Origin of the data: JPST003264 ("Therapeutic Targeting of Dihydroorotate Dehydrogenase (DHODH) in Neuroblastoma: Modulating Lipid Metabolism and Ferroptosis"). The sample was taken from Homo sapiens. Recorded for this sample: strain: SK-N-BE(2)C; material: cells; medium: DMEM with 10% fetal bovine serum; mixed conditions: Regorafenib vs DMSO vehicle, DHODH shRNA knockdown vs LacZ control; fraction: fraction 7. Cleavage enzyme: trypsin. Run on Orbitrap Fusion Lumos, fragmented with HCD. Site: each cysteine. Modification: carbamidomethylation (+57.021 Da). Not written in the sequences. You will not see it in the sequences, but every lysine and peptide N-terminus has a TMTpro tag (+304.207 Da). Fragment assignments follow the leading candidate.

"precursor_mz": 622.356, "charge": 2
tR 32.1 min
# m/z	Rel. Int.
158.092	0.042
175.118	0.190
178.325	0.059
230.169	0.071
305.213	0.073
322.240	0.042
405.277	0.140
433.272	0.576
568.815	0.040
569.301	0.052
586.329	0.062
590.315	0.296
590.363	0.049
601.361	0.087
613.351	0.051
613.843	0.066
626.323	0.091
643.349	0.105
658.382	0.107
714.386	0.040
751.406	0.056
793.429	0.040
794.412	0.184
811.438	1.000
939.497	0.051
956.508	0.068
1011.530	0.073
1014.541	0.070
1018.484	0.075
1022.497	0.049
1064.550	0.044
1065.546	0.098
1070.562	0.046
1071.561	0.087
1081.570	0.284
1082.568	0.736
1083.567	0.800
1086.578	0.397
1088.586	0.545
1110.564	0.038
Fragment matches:
158.09	y1-NH3+
175.12	y1+
305.21	intact tag
405.28	a1+
433.27	b1+
569.30	y6-NH3+
586.33	y6+
601.36	b3+
613.35	prec-H2O++
613.84	prec-NH3++
626.32	y7-NH3+
643.35	y7+
658.38	b4+
714.39	y8+
793.43	y9-H2O+
794.41	y9-NH3+
811.44	y9+
956.51	b8+
Best candidate: QPAGPGSGIR (confidence 0.99)
Modified residues: only the fixed ones | Formula: C47[13C]7H91N15[15N]2O16 | Matched intensity: 43% | Bonds covered: 6 of 9 | Taxon: Homo sapiens | Observed mass: 1242.697 Da